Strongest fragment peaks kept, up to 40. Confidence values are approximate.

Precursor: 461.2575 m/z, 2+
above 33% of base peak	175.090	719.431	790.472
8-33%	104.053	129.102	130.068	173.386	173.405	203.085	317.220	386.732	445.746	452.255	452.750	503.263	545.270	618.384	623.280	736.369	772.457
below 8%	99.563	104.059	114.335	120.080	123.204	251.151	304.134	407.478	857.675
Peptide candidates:
1. MATSLTGLK (prob. 98%)
PTMs: none | Calculated mass: 920.5001 Da | Error: +0.4 ppm | Protein match: Lipoprotein (FEAC_11280, A0A0D8FV87) | Precursor neutral mass: 920.500 Da | Specificity: one end was not made by the enzyme
Fragment matches: {"imm M": 104.053, "y1-H2O": 129.102, "a2": 175.090, "b2": 203.085, "b3": 304.134, "y3": 317.220, "y8-H2O^2+": 386.732, "p-H2O^2+": 452.255, "p-NH3^2+": 452.750, "y6": 618.384, "y7": 719.431, "y8-H2O": 772.457, "y8": 790.472}

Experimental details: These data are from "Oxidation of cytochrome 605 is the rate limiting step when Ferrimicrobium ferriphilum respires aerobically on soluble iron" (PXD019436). The sample material stems from Ferrimicrobium acidiphilum DSM 19497. Cleavage enzyme: trypsin. For these measurements the instrument was Orbitrap Fusion and fragmentation was done by HCD.